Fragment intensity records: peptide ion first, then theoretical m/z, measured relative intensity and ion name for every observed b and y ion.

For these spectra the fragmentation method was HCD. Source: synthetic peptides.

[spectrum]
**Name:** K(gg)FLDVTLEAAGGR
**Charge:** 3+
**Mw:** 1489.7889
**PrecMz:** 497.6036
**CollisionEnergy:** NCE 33
peak|m/z|Intensität|Zuordnung
1|175.119|9|y1
2|180.603|6|y4^2
3|216.122|2|y5^2
4|232.140|4|y2
5|289.162|47|y3
6|337.185|1|y7^2
7|360.199|61|y4
8|390.214|7|b2
9|409.724|3|b6^2
10|431.236|100|y5
11|466.266|2|b7^2
12|503.298|9|b3
13|560.279|93|y6
14|618.325|20|b4
15|673.363|32|y7
16|717.393|31|b5
17|774.410|8|y8
18|818.441|42|b6
19|931.525|15|b7
20|1060.567|3|b8
21|1131.604|1|b9

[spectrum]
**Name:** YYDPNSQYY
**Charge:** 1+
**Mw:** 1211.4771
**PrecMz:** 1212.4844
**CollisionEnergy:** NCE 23
peak|m/z|Intensität|Zuordnung
1|327.134|3|b2
2|345.145|1|y2
3|442.161|5|b3
4|473.203|3|y3
5|539.214|1|b4
6|560.235|2|y4
7|653.257|10|b5
8|740.289|20|b6
9|771.331|100|y6
10|868.347|84|b7
11|886.358|41|y7
12|1031.411|87|b8
13|1049.421|2|y8

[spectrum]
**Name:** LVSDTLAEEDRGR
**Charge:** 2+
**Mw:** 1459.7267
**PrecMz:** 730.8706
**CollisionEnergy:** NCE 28
peak|m/z|Intensität|Zuordnung
1|175.119|10|y1
2|213.160|10|b2
3|232.140|11|y2
4|388.242|54|y3
5|416.699|4|y7^2
6|473.241|10|y8^2
7|503.268|9|y4
8|516.266|4|b5
9|523.765|100|y9^2
10|581.278|5|y10^2
11|624.794|15|y11^2
12|632.311|11|y5
13|674.329|10|y12^2
14|700.388|5|b7
15|829.430|3|b8
16|832.391|4|y7
17|958.473|4|b9
18|1073.500|13|b10
19|1229.601|7|b11

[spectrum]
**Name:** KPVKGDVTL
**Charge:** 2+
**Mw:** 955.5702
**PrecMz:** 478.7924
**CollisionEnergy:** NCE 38
peak|m/z|Intensität|Zuordnung
1|132.102|87|y1
2|226.155|19|b2
3|227.163|3|b4^2
4|233.150|100|y2
5|313.187|28|b6^2
6|325.223|69|b3
7|362.721|7|b7^2
8|414.745|4|y8^2
9|453.318|12|b4
10|510.340|11|b5
11|625.367|57|b6
12|632.361|41|y6
13|724.435|51|b7
14|731.430|12|y7
15|825.483|23|b8
16|828.483|48|y8

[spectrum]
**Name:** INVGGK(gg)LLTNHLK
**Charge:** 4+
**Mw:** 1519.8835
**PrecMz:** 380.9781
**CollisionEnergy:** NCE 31
peak|m/z|Intensität|Zuordnung
1|147.113|38|y1
2|228.134|54|b2
3|260.197|28|y2
4|306.677|16|y5^2
5|360.889|11|y8^3
6|363.219|21|y6^2
7|379.896|9|y9^3
8|384.224|5|b4
9|397.256|22|y3
10|419.761|7|y7^2
11|441.246|5|b5
12|511.299|24|y4
13|540.830|39|y8^2
14|569.341|40|y9^2
15|597.851|23|y10^2
16|612.346|100|y5
17|647.385|14|y11^2
18|725.430|72|y6
19|838.515|56|y7
20|1080.652|5|y8

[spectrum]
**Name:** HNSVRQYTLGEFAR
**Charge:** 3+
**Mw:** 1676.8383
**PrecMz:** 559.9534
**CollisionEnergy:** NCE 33
peak|m/z|Intensität|Zuordnung
1|175.119|13|y1
2|252.109|13|b2
3|297.659|3|b5^2
4|361.688|11|b6^2
5|393.224|7|y3
6|443.220|4|b7^2
7|493.744|7|b8^2
8|522.267|3|y4
9|550.286|6|b9^2
10|578.797|2|b10^2
11|579.289|18|y5
12|594.311|1|b5
13|620.825|4|y10^2
14|643.318|8|b11^2
15|670.359|12|y11^2
16|692.373|9|y6
17|713.875|50|y12^2
18|716.852|4|b12^2
19|722.369|6|b6
20|770.897|100|y13^2
21|793.420|6|y7
22|956.484|5|y8
23|1084.542|3|y9

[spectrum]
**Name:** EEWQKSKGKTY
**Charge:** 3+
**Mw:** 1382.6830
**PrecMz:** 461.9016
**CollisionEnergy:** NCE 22
peak|m/z|Intensität|Zuordnung
1|259.092|22|b2
2|406.237|11|y7^2
3|470.267|11|y8^2
4|563.306|100|y9^2
5|601.812|33|b10^2
6|627.828|11|y10^2